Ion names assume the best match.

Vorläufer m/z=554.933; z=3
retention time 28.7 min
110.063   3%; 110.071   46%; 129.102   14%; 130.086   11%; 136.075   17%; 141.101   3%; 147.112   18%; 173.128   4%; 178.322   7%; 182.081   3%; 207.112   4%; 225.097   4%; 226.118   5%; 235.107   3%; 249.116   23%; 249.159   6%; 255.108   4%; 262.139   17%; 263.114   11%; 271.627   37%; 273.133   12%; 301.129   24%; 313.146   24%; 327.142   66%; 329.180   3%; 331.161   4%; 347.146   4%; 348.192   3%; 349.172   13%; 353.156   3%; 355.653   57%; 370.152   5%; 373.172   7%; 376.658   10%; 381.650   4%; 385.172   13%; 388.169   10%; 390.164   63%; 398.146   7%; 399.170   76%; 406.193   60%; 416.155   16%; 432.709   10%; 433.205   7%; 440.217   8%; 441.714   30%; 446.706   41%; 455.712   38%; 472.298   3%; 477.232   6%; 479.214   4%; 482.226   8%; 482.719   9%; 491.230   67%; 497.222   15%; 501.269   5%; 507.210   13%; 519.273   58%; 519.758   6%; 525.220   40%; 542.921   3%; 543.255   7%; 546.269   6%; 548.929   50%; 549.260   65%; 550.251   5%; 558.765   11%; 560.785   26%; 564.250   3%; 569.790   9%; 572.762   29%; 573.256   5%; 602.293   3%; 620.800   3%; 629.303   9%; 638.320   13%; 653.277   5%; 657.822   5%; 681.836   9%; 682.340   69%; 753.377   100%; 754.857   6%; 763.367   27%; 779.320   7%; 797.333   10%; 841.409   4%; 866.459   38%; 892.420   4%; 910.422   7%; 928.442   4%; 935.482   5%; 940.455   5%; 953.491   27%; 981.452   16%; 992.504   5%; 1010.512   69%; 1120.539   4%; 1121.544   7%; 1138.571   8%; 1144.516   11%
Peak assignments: 110.071 -> Imm-H | 129.102 -> y(1)-H2O | 130.086 -> y(1)-NH3 | 136.075 -> Imm-Y | 147.112 -> y(1) | 207.112 -> int AY-CO | 225.097 -> int SH | 235.107 -> int AY | 262.139 -> y(2) | 263.114 -> b(4)^2 | 273.133 -> a(2) | 301.129 -> b(2) | 327.142 -> b(5)^2 | 329.180 -> int GSLA | 331.161 -> y(3)-H2O | 348.192 -> int LAY | 349.172 -> y(3) | 353.156 -> int SHQ | 355.653 -> b(6)^2 | 370.152 -> b(3)-H2O | 373.172 -> int IGSD | 390.164 -> b(7)-H2O^2 | 399.170 -> b(7)^2 | 406.193 -> y(4) | 446.706 -> b(8)-H2O^2 | 455.712 -> b(8)^2 | 482.226 -> b(9)-H2O^2 | 482.719 -> b(9)-NH3^2 | 491.230 -> b(9)^2 | 497.222 -> a(4) | 501.269 -> y(5)-H2O | 507.210 -> b(4)-H2O | 519.273 -> y(5) | 525.220 -> b(4) | 548.929 -> precursor-H2O^3 | 549.260 -> precursor-NH3^3 | 560.785 -> y(11)-H2O^2 | 564.250 -> b(10)-NH3^2 | 569.790 -> y(11)^2 | 572.762 -> b(10)^2 | 629.303 -> b(11)^2 | 638.320 -> y(12)^2 | 653.277 -> b(5) | 681.836 -> y(13)^2 | 682.340 -> y(6) | 753.377 -> y(7) | 754.857 -> y(14)-NH3^2 | 763.367 -> y(14)^2 | 779.320 -> b(7)-H2O | 797.333 -> b(7) | 866.459 -> y(8) | 910.422 -> b(8) | 935.482 -> y(9)-H2O | 953.491 -> y(9) | 981.452 -> b(9) | 992.504 -> y(10)-H2O | 1010.512 -> y(10) | 1121.544 -> y(11)-NH3 | 1138.571 -> y(11) | 1144.516 -> b(10)
Best candidate: HYSHQGSLAYIGSDK
Probability: 0.99
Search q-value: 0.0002 | Residues the ladder does not order: none

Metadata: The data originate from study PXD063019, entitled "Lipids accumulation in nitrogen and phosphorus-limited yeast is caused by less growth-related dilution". Organisms in this study: Yarrowia lipolytica and Rhodotorula toruloides. The study tests whether lipid accumulation in nitrogen- or phosphorus-limited oleaginous yeasts comes from higher lipid biosynthetic flux or from less dilution by growth, using 13C-glucose tracing and quantitative proteomics in Rhodotorula toruloides and Yarrowia lipolytica. These runs are label-free, absolute-quantification proteomics of R. toruloides lysate spiked with the UPS2 standard and fractionated by reverse-phase HPLC. The digestion used trypsin. The peptide ions were fragmented by HCD.